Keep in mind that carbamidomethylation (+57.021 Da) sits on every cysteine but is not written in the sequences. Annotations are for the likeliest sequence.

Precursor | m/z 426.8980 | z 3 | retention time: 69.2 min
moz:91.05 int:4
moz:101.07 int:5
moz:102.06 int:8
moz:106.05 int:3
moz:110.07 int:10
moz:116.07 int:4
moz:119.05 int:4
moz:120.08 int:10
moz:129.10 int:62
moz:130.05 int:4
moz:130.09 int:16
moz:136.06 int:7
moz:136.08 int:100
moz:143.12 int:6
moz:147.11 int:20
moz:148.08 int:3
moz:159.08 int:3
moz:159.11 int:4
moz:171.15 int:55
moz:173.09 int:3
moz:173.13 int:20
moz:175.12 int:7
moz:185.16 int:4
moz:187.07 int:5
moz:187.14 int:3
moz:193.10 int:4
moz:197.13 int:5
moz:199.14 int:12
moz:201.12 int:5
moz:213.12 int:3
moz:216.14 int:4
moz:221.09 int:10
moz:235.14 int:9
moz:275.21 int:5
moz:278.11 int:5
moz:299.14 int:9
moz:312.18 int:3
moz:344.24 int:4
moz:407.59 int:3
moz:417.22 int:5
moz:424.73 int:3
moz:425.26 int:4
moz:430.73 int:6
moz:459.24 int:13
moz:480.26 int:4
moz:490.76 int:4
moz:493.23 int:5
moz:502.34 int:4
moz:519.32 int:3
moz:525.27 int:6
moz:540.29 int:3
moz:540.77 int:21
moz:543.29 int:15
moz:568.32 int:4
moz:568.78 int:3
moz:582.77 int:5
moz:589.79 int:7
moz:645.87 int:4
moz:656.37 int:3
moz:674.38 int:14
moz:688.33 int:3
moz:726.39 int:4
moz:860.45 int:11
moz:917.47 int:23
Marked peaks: 147.11 = y(1)+; 275.21 = y(2)+; 502.34 = y(4)+; 674.38 = y(6)+; 860.45 = y(8)+; 430.73 = y(8)++; 917.47 = y(9)+; 459.24 = y(9)++; 540.77 = y(10)++; 199.14 = b(2)+; 129.10 = y(1)-H2O+; 130.09 = y(1)-NH3+; 656.37 = y(6)-H2O+; 171.15 = a(2)+; 159.08 = internal-GE-CO; 187.07 = internal-GE; 193.10 = internal-YG-CO; 221.09 = internal-YG; 278.11 = internal-YGG; 102.06 = imm. E; 136.08 = imm. Y
Possible peptides:
- VVYGGEGDNLKK - 99%
Molecular formula: C56H91N15O19
Error: +8.3 ppm
Explained intensity: 64%
Cleavages seen: 7 of 11
Source protein: E3 ubiquitin-protein ligase HECTD3 (HECTD3, Q5T447)
Location: 311-322
Observed mass: 1277.672 Da
Stretches of unproven order: G5-E6, G7-D8, N9-L10

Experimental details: Sample from Homo sapiens. The sample: material: glioblastoma cell line cells. Fragment ions were generated by HCD.